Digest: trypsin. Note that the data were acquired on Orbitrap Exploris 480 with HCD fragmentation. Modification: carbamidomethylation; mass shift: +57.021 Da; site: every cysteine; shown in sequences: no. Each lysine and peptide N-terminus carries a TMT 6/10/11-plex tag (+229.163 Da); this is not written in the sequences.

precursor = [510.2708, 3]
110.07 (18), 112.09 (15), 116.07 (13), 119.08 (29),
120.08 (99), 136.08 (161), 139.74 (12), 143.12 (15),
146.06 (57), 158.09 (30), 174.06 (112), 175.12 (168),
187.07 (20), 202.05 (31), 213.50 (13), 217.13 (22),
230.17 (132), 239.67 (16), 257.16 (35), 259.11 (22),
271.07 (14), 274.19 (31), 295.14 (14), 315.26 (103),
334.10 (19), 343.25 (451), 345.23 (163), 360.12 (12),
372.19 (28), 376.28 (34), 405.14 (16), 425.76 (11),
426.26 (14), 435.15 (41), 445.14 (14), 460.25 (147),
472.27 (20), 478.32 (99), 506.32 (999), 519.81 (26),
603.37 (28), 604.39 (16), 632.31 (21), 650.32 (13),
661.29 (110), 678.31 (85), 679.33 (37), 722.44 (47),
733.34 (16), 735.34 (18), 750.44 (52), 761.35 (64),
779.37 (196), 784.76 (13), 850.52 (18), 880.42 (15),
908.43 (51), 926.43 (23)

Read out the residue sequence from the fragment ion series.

Neutral precursor mass: 1527.791 Da, from m/z 510.2708 at charge 3+.

From a start of water plus a proton (19.018), the y ions read from the C-terminal end:
y1 175.12: +156.10 = R
y2 274.19: +99.07 = V
y3 345.23: +71.04 = A
y4 460.25: +115.02 = D
y ion 678.31: +218.06 = possibly A + M(+15.99), or M + S (order not shown)
y ion 779.37: +101.06 = T
y ion 926.43: +147.06 = F
From the final y ion to the whole peptide (MH+): 602.37 = a gap, not read here

b series, N-terminal residue first, counted from a proton (1.007):
b1 343.25: +342.24 = L/I with the terminal +229.16
b2 506.32: +163.07 = Y
b3 603.37: +97.05 = P
b4 750.44: +147.07 = F

These singly charged ions give only part of the sequence: LYPFT[gap 218.06]DAVR. Mass does not tell L from I, so L stands for either.

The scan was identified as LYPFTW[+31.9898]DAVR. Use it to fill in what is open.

The gap of 218.06 is W[+31.9898], calculated 218.069.
Total: 1527.792 Da calculated, 1527.791 Da from the precursor.

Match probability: 0.90
Explained peaks: 175.12 = y1 | 274.19 = y2 | 345.23 = y3 | 460.25 = y4 | 678.31 = y5 | 779.37 = y6 | 926.43 = y7 | 343.25 = b1 | 506.32 = b2 | 603.37 = b3 | 750.44 = b4 | 158.09 = y1-NH3 | 257.16 = y2-NH3 | 661.29 = y5-NH3 | 761.35 = y6-H2O | 908.43 = y7-H2O | 315.26 = a1 | 478.32 = a2 | 722.44 = a4 | 187.07 = DA internal | 405.14 = W[+31.9898]DA internal | 435.15 = TW[+31.9898]D internal | 112.09 = imm. R-NH3 | 120.08 = imm. F | 136.08 = imm. Y | 230.17 = whole tag